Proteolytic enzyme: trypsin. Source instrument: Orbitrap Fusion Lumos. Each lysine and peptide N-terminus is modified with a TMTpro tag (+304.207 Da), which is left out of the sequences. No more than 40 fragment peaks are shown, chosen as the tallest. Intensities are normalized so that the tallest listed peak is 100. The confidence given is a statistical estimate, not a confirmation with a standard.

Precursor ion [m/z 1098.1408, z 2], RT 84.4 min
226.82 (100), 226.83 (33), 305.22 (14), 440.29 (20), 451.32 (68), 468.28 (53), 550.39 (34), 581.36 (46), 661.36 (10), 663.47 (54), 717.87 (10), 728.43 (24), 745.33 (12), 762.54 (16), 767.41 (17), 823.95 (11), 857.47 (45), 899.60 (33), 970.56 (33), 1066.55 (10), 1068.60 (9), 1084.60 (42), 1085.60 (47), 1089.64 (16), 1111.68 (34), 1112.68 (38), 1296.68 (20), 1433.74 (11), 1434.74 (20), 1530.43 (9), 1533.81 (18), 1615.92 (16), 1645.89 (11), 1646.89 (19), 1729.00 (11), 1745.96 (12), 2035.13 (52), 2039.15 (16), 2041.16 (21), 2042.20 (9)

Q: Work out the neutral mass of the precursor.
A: 2194.267 Da, obtained as 2 × (m/z − 1.00728).

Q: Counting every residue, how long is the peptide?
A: 13 residues long.

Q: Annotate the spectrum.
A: 451.32: y(1) +K | 550.39: y(2) +V | 663.47: y(3) +L | 762.54: y(4) +V | 899.60: y(5) +H | 1111.68: y(7) +PD | 468.28: b(1) +Y | 581.36: b(2) +I | 728.43: b(3) +F | 857.47: b(4) +E | 970.56: b(5) +L | 1084.60: b(6) +N | 1296.68: b(8) +PD | 1433.74: b(9) +H | 1645.89: b(11) +VL | 440.29: a(1) | 1089.64: parent-17^2 | 661.36: internal PDHVLV | 305.22: intact tag | 1085.60: b(6) 13C | 1112.68: y(7) 13C | 1646.89: b(11) 13C

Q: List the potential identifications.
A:
1. YIFELNPDHVLVK, 0.99

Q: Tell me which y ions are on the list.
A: y1, y2, y3, y4, y5 and y7.

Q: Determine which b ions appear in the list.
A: b1, b2, b3, b4, b5, b6, b8, b9 and b11.

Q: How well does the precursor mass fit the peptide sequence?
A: The calculated m/z is 1098.1396, so the error is +1.1 ppm.

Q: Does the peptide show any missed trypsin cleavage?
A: Missed cleavages: none.